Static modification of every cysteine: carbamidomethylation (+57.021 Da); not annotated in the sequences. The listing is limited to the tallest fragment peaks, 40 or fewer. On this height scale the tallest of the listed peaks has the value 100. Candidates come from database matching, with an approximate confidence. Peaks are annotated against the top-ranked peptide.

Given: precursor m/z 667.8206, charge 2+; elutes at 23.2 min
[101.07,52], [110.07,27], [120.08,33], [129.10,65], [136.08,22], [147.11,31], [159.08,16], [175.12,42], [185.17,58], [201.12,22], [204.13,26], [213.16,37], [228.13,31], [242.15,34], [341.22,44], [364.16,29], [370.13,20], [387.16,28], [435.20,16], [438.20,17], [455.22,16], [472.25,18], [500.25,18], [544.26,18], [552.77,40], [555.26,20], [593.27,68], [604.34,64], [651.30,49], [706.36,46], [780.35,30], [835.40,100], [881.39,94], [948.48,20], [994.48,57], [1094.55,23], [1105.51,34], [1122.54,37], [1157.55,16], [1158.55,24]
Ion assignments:
147.11 y1
204.13 y2
364.16 y3
435.20 y4
593.27 y6
706.36 y7
835.40 y8
948.48 y9
159.08 b2
387.16 b4
500.25 b5
129.10 y1-H2O
1158.55 y11-H2O
370.13 b4-NH3
472.25 a5
Proposed sequence: TGNNIELGTACGK
Probability correct: 99%
PTMs: only the fixed ones
Chemical formula: C53H91N17O21S
Theoretical neutral mass: 1333.6296 Da
Precursor mass error: -2.2 ppm
Intensity explained: 36%
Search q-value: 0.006

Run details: Proteolysis: trypsin. Data acquired on Q Exactive HF.